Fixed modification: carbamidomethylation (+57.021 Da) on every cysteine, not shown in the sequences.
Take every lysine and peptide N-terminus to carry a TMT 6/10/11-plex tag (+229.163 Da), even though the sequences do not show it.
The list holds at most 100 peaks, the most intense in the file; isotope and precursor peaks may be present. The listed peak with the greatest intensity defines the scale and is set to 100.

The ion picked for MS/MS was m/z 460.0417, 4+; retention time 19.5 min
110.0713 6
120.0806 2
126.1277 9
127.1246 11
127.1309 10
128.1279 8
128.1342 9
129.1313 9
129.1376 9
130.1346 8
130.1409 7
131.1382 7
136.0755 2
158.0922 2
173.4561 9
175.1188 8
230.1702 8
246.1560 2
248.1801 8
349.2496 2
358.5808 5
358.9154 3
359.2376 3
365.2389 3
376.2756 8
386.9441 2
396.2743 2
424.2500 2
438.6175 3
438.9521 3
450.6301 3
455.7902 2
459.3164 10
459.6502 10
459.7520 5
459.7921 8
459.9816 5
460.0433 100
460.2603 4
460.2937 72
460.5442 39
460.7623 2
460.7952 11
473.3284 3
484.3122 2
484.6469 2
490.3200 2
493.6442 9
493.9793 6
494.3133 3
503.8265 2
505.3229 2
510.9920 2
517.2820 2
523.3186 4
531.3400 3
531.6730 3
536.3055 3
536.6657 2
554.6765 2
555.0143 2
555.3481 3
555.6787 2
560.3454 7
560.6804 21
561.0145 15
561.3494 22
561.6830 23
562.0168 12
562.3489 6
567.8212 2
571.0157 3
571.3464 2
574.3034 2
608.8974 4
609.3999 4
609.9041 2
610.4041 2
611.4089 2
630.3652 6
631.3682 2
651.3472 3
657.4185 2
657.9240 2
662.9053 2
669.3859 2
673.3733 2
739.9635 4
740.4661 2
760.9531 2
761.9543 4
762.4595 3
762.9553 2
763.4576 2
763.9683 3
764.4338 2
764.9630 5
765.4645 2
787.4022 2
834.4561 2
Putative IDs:
#1 KKEIYELAR - 99%
PTMs: only the fixed ones | Formula: C76[13C]12H148N17[15N]3O21 | Mass error: -3.5 ppm | Share of listed intensity explained: 58% | Source protein: Kynurenine/alpha-aminoadipate aminotransferase, mitochondrial (AADAT, Q8N5Z0) | Organism: Homo sapiens | Precursor neutral mass: 1836.138 Da | Order not shown by the fragments: K1-E3
Peaks accounted for: 175.1188 = y1+ | 246.1560 = y2+ | 359.2376 = y3+ | 651.3472 = y5+ | 764.4338 = y6+ | 358.5808 = b3+++ | 396.2743 = b4+++ | 450.6301 = b5+++ | 739.9635 = b6++ | 493.6442 = b6+++ | 531.3400 = b7+++ | 555.0143 = b8+++ | 158.0922 = y1-NH3+ | 455.7902 = p-NH3++++ | 460.0433 = p++++ | 763.4576 = KEIY internal | 136.0755 = immonium Y | 230.1702 = tag ion | 126.1277 = reporter | 127.1246 = reporter | 127.1309 = reporter | 128.1279 = reporter | 128.1342 = reporter | 129.1313 = reporter | 129.1376 = reporter | 130.1346 = reporter | 130.1409 = reporter | 131.1382 = reporter | 358.9154 = b3+++ iso1 | 460.2937 = p++++ iso1 | 460.5442 = p++++ iso2 | 460.7952 = p++++ iso3 | 493.9793 = b6+++ iso1 | 494.3133 = b6+++ iso2 | 531.6730 = b7+++ iso1 | 555.3481 = b8+++ iso1 | 555.6787 = b8+++ iso2 | 740.4661 = b6++ iso1

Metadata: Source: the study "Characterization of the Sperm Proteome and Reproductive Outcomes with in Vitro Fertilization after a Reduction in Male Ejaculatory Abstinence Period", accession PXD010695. Sample origin: Homo sapiens. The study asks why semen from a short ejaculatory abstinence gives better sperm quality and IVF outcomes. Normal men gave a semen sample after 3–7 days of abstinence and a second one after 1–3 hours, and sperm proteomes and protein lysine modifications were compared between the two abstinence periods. Experimental condition: material: sperm from semen; clinical group: normal. Cleavage enzyme: trypsin. Instrument: Orbitrap Fusion; fragmentation: HCD.